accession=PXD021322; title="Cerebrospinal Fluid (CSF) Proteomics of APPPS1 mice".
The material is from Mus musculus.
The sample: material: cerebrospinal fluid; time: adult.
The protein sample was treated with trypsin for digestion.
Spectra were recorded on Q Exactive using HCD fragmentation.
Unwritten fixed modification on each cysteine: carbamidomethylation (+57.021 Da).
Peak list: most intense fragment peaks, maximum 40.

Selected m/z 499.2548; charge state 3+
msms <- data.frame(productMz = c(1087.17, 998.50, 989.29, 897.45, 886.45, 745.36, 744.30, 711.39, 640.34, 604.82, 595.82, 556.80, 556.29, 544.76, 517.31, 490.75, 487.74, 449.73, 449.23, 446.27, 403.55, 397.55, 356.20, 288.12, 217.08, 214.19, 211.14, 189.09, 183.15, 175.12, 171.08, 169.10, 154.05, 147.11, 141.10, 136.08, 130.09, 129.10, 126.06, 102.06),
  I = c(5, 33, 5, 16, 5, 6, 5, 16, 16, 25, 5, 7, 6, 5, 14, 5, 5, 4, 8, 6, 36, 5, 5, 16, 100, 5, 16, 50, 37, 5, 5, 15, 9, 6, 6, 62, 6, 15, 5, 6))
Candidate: SEAPITGEGHATGIR (0.99)
Modifications: none
Molecular formula: C62H102N20O23
Precursor mass error: -0.1 ppm
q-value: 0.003
Protein: Seizure protein 6 (Sez6, Q7TSK2)
Neutral mass: 1494.743 Da
Peptide ends: one end was not made by the enzyme
Order taken from the database: S1-E2, G7-E8, G9-H10, T12-I14
Peak labels:
y1 175.12
y4 446.27
y5 517.31
y7 711.39
y7²⁺ 356.20
y9 897.45
y9²⁺ 449.23
y10 998.50
y11²⁺ 556.29
y12²⁺ 604.82
y12³⁺ 403.55
y13²⁺ 640.34
b2 217.08
b3 288.12
y10-H2O²⁺ 490.75
y12-H2O²⁺ 595.82
a2 189.09
int(AP-CO) 141.10
int(AP) 169.10
int(PI-CO) 183.15
int(PI) 211.14
immonium E 102.06
y11²⁺ isotope 556.80